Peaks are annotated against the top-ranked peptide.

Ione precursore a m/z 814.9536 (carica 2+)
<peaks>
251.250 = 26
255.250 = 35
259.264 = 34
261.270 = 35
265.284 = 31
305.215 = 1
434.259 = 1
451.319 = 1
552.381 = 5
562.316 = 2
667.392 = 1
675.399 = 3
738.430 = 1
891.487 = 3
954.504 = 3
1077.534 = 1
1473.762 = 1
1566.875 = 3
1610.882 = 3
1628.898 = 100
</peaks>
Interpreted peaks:
ion	m/z
y1	451.319
y3	667.392
y4	738.430
y6	954.504
b1	434.259
b2	562.316
b3	675.399
b7	1077.534
precursor	1628.898
cleaved tag	305.215
Call: (tmtpro)-EQITDADTK(tmtpro) (0.90)
Modifications: a TMTpro tag on the N-terminus and a TMTpro tag on K9
Molecular formula: C57[13C]14H119N13[15N]4O25
Monoisotopic mass: 1627.8914 Da
Error: +0.8 ppm
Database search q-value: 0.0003
Order not shown by the fragments: T4-D5

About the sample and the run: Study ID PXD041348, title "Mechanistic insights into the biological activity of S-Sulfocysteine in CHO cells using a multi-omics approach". Species: Cricetulus griseus. Sample details: run type: fraction series; strain: CHO-K1 GS; material: cells; extract: tryptic peptides, high pH reversed-phase fraction; fraction: fraction 1. The protein sample was treated with trypsin for digestion. Instrument for these spectra: timsTOF Pro.